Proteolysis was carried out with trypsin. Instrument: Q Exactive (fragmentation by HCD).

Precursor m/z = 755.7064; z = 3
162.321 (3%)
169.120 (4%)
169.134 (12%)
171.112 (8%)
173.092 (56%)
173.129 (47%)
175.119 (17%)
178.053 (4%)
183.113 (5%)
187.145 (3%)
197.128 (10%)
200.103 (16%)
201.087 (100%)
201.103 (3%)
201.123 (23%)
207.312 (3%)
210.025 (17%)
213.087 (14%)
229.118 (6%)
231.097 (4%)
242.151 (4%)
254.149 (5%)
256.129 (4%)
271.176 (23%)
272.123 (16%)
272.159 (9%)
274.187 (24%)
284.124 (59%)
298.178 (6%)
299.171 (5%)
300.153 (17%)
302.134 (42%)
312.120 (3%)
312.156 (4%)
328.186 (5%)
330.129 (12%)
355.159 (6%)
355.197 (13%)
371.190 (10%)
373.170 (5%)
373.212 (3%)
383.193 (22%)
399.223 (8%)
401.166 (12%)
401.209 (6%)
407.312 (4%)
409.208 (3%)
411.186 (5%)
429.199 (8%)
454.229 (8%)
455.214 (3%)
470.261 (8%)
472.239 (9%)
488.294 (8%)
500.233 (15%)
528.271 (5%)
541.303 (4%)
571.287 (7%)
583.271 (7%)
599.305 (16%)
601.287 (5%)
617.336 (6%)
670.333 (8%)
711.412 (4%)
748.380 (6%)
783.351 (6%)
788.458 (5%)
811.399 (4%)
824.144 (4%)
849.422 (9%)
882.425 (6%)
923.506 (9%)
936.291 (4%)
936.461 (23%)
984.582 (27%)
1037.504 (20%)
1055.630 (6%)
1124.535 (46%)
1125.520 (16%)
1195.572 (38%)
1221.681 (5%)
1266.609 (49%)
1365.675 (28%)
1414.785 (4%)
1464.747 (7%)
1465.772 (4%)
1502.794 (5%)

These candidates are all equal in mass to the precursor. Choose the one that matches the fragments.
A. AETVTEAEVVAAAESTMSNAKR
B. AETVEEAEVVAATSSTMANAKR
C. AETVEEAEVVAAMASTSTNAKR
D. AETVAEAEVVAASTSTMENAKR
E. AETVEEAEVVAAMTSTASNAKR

Pick D, AETVAEAEVVAASTSTMENAKR.

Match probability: 99%
Peak annotations:
175.119: y1
488.294: y4
617.336: y5
748.380: y6
849.422: y7
936.461: y8
1037.504: y9
1124.535: y10
1195.572: y11
1266.609: y12
1365.675: y13
1464.747: y14
201.087: b2
302.134: b3
472.239: b5
601.287: b6
284.124: b3-H2O
383.193: b4-H2O
454.229: b5-H2O
583.271: b6-H2O
783.351: b8-H2O
882.425: b9-H2O
173.092: a2
171.112: int VA
173.129: int TV-CO
183.113: int TV-H2O
201.123: int TV
213.087: int ET-H2O
229.118: int EV
231.097: int ET
242.151: int VAA
254.149: int TVA-H2O
272.123: int AEA
272.159: int TVA
300.153: int VAE
312.120: int EAE-H2O
328.186: int EVV
330.129: int EAE
371.190: int VAEA
399.223: int AEVV
401.166: int AEAE
429.199: int EAEV